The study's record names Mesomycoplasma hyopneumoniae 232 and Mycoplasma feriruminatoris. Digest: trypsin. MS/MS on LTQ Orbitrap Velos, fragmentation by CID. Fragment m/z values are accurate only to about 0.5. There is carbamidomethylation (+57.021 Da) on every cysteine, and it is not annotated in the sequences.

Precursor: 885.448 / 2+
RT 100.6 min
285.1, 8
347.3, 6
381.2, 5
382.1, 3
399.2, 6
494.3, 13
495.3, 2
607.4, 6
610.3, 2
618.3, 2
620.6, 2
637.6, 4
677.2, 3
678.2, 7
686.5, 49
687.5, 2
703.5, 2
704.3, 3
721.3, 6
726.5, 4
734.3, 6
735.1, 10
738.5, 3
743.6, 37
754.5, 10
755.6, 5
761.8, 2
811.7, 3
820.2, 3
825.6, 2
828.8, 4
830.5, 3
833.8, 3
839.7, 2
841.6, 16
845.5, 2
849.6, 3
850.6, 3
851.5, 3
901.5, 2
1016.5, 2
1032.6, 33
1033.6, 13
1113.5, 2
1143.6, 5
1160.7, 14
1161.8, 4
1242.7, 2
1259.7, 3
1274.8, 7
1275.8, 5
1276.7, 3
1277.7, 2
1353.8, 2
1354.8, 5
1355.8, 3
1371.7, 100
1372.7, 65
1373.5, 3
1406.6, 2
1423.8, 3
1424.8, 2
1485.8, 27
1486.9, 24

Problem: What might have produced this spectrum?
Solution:
1. NGLNPNQYDFIFSLK (almost certain, 99%)

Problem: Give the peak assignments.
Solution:
| m/z | ion |
|---|---|
| 285.1 | b3 |
| 347.3 | y3 |
| 381.2 | b4-H2O |
| 399.2 | b4 |
| 494.3 | y4 |
| 495.3 | y4 isotope |
| 607.4 | y5 |
| 610.3 | b6 |
| 686.5 | y11++ |
| 721.3 | b7-NH3 |
| 738.5 | b7 |
| 743.6 | y12++ |
| 754.5 | y6 |
| 755.6 | y6 isotope |
| 901.5 | b8 |
| 1016.5 | b9 |
| 1032.6 | y8 |
| 1033.6 | y8 isotope |
| 1143.6 | y9-NH3 |
| 1160.7 | y9 |
| 1161.8 | y9 isotope |
| 1259.7 | b11-NH3 |
| 1274.8 | y10 |
| 1275.8 | y10 isotope |
| 1353.8 | y11-H2O |
| 1354.8 | y11-NH3 |
| 1355.8 | y11-NH3 isotope |
| 1371.7 | y11 |
| 1372.7 | y11 isotope |
| 1406.6 | b12-NH3 |
| 1423.8 | b12 |
| 1424.8 | b12 isotope |
| 1485.8 | y12 |
| 1486.9 | y12 isotope |

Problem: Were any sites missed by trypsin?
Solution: Zero missed sites.

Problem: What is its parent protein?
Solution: DUF1410 domain-containing protein (mhp446, Q600K9, Mesomycoplasma hyopneumoniae), residues 1941 to 1955.

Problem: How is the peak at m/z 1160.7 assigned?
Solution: Identity of m/z 1160.7: y9 - the last 9 residues (QYDFIFSLK), charge 1+.

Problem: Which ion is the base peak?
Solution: What appears at m/z 1371.7 is y11, namely the last 11 residues (PNQYDFIFSLK), charge 1+.